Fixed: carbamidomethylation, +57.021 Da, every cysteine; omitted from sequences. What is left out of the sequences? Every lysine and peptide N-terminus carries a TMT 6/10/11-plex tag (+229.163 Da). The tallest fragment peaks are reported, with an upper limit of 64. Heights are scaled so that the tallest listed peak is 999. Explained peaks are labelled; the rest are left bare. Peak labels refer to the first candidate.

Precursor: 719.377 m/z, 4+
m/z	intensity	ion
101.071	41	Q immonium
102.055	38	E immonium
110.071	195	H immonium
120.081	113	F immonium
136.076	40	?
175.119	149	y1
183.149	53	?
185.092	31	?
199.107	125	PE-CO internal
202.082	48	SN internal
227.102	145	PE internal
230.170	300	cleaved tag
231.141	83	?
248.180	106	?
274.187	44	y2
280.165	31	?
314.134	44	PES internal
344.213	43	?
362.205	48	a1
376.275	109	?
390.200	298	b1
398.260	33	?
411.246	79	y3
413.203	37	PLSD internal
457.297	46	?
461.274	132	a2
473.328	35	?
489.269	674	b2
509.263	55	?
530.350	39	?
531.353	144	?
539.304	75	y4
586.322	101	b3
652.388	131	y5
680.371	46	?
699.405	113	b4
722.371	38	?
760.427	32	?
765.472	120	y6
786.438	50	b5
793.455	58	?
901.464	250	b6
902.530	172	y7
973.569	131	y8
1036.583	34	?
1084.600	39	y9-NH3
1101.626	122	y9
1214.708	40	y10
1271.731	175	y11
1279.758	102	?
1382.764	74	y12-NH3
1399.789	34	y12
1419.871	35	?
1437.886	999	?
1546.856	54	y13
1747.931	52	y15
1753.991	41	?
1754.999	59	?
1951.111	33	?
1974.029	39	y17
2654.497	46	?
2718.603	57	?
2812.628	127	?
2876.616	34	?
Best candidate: CVPLSDPESNFQGLQAHLLQHVR
How sure: high, 99%
Modified residues: only the fixed ones | Explained intensity: 62% | Backbone bonds with an ion: 20 of 22 | Protein: GDH/6PGL endoplasmic bifunctional protein (H6PD, O95479) | Taxon: Homo sapiens | Order taken from the database: P7-E8, S9-N10

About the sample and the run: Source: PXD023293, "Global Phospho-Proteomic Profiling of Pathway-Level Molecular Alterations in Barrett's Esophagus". The sample is from Homo sapiens. Experimental condition: material: esophageal biopsy; multiplexed: Barrett's esophagus, paired adjacent normal and non-Barrett's control biopsies. Protein digestion was performed with trypsin. The mass spectrometer was Q Exactive HF-X. Peaks come from MaxQuant's processed lists, in which most multiply charged fragments are given as 1+.